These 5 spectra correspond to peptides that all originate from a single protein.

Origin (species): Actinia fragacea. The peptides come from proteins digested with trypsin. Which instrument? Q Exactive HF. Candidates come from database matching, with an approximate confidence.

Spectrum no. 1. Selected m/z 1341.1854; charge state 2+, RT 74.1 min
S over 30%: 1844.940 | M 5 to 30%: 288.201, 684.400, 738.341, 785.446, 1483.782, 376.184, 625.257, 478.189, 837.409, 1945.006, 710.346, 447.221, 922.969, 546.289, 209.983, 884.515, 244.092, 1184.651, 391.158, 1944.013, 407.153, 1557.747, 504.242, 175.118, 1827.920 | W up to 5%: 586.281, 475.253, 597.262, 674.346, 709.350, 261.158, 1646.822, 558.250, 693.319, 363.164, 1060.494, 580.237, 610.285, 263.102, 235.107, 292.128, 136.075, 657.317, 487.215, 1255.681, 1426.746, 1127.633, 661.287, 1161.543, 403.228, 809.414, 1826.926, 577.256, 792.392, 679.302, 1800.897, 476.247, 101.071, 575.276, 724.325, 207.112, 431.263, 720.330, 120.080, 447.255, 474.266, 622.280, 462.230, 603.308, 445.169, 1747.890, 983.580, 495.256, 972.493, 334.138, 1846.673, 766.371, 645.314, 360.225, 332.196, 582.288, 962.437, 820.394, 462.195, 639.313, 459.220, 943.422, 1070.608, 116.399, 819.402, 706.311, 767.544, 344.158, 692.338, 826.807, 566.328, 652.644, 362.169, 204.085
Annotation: immonium Q (101.071); immonium F (120.080); immonium Y (136.075); y1 (175.118); a2 (207.112); b2 (235.107); int(QD) (244.092); int(FL) (261.158); int(DF) (263.102); y2 (288.201); int(YQ) (292.128); int(PTY-18) (344.158); int(FLV) (360.225); int(PTY) (362.169); b3 (363.164); int(DFL) (376.184); int(QDF) (391.158); y3 (403.228); int(YQD) (407.153); y4 (474.266); int(DFLV) (475.253); b4 (478.189); int(QDFL) (504.242); a5 (597.262); b5 (625.257); y6 (684.400); a6 (710.346); b6-18 (720.330); b6 (738.341); y7 (785.446); a7 (809.414); b7-18 (819.402); b7-17 (820.394); b7 (837.409); y8 (884.515); y19(2+) (922.969); y20(2+) (972.493); y9 (983.580); y10 (1070.608); y11 (1127.633); y12 (1184.651); y13 (1255.681); y15 (1426.746); y16 (1483.782); y17 (1646.822); y18 (1747.890); y19-18 (1826.926); y19-17 (1827.920); y19 (1844.940); y20 (1944.013); y20 13C (1945.006)
Peptide candidates:
1. AYQDFLVPTYGGNAGGSVVTPIADIR: 99%

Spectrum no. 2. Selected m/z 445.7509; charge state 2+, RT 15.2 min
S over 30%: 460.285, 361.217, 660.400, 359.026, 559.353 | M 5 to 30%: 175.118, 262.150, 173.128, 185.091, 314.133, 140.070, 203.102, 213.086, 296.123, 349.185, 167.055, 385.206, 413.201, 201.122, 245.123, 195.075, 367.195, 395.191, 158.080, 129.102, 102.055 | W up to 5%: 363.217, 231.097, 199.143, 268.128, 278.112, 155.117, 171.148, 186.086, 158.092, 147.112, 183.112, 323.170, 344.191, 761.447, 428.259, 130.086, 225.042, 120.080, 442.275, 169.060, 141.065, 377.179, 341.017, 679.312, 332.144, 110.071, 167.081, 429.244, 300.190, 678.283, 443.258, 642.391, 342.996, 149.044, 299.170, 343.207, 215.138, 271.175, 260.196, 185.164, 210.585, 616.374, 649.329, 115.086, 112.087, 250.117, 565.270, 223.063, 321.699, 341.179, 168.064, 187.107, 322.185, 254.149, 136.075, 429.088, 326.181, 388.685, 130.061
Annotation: a1 (102.055); immonium R-17 (112.087); y1-17 (158.092); int(VV-28) (171.148); int(TV-28) (173.128); y1 (175.118); int(TV-18) (183.112); int(VS) (187.107); int(VV) (199.143); int(TV) (201.122); a2 (203.102); b2-18 (213.086); b2 (231.097); y2-17 (245.123); y2 (262.150); y5-18(2+) (271.175); int(TVV) (300.190); b3-18 (314.133); y6-18(2+) (321.699); b3 (332.144); y3-18 (343.207); y3-17 (344.191); y3 (361.217); b4-18 (413.201); y4-18 (442.275); y4-17 (443.258); y4 (460.285); y5 (559.353); y6-18 (642.391); y6 (660.400); y7 (761.447)
Peptide candidates:
1. ETTVVVSR: 99%

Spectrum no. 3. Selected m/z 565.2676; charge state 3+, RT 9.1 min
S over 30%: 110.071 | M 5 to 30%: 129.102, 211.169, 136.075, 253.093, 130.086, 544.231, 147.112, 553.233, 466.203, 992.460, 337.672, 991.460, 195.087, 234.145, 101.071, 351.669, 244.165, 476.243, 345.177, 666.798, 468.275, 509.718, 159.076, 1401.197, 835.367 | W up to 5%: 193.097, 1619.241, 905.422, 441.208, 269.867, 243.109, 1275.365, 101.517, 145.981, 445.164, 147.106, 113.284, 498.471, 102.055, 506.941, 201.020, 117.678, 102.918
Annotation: immonium Q (101.071); immonium H (110.071); y1-18 (129.102); y1-17 (130.086); y1 (147.112); y2 (234.145); int(NQ) (243.109); b2 (253.093); y3-17 (345.177); b6(2+) (351.669); b4 (466.203); y4 (476.243); b9(2+) (509.718); b10-18(2+) (544.231); b10(2+) (553.233); b12(2+) (666.798); y8 (905.422); y9 (992.460)
Peptide candidates:
1. HDVNVHSNDSINQSK: 99%

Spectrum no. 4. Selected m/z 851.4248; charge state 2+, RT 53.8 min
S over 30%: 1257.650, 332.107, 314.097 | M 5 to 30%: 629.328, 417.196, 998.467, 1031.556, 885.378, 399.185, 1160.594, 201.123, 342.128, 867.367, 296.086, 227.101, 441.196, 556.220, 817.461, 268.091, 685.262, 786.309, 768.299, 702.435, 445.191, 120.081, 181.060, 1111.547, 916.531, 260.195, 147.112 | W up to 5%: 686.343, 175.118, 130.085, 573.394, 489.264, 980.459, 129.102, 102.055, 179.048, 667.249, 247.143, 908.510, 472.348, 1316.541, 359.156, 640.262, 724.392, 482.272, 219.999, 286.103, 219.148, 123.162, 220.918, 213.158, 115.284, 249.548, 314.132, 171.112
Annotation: a1 (102.055); y1-18 (129.102); y1-17 (130.085); y1 (147.112); int(TV) (201.123); int(VI) (213.158); int(PE) (227.101); y2 (260.195); b3-18 (314.097); b3 (332.107); int(PED) (342.128); a4 (417.196); int(PEDV) (441.196); b4 (445.191); y4 (472.348); int(PEDVD) (556.220); y5 (573.394); y11(2+) (629.328); int(PEDVDE) (685.262); y6 (702.435); b7-18 (768.299); b7 (786.309); y7 (817.461); b8-18 (867.367); b8 (885.378); y8 (916.531); y9 (1031.556); y10 (1160.594); y11 (1257.650)
Peptide candidates:
1. ESDIPEDVDETVIIK: 99%

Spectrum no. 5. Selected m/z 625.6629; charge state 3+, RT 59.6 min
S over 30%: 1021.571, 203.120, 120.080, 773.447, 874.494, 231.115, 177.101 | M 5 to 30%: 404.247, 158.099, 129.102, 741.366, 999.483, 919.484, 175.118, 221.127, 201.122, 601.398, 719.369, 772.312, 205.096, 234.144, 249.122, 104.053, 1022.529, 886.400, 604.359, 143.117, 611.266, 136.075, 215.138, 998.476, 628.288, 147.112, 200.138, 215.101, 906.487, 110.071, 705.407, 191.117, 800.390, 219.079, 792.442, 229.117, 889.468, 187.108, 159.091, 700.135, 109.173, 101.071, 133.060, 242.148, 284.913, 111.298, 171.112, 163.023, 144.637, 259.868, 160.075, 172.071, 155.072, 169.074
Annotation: y1-18 (129.102); y1 (147.112); a2 (187.108); b2 (215.101); y2 (234.144); y4 (404.247); y6 (604.359); b6-17 (611.266); b6 (628.288); y7 (705.407); b7 (741.366); y8 (792.442); y10-17 (889.468); y10 (906.487)
Peptide candidates:
1. VDIEGNLIDGGSTSLGISK: 99%

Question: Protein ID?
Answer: Alpha-adducin-like (LOC116296815, A0A6P8HWJ8, Actinia tenebrosa).

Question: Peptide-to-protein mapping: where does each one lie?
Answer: AYQDFLVPTYGGNAGGSVVTPIADIR (79-104), VDIEGNLIDGGSTSLGISK (173-191), HDVNVHSNDSINQSK (322-336), ESDIPEDVDETVIIK (434-448), ETTVVVSR (510-517).

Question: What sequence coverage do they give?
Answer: That is 83 of 629 residues, so 13%.